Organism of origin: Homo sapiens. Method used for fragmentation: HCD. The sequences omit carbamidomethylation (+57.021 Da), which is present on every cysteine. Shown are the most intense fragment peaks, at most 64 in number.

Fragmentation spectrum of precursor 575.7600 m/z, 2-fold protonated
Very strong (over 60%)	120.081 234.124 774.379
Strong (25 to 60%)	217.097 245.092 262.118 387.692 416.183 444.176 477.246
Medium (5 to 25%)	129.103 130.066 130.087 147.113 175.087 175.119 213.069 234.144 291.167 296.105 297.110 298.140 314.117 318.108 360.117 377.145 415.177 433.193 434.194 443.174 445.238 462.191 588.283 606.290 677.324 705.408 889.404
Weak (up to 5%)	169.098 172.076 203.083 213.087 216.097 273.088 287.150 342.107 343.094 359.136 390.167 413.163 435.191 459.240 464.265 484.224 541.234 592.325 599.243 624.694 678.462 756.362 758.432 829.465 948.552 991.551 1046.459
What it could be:
1. NFDPAEWGSK: firm
Elemental formula: C52H71N13O17; Calculated monoisotopic mass: 1149.5091 Da; Backbone bonds with an ion: 8 of 9
Ions assigned: 774.379 y(7); 234.124 a(2); 120.081 imm. F; 245.092 b(2)-NH3; 262.118 b(2); 477.246 y(4); 387.692 y(7)²⁺; 889.404 y(8); 298.140 int. PAE; 360.117 b(3)-NH3; 606.290 y(5); 677.324 y(6); 291.167 y(3); 377.145 b(3); 129.103 y(1)-H2O; 588.283 y(5)-H2O; 130.087 y(1)-NH3; 234.144 y(2); 147.113 y(1); 169.098 int. PA; 213.087 int. DP; 359.136 b(3)-H2O; 756.362 y(7)-H2O; 459.240 y(4)-H2O; 413.163 int. DPAE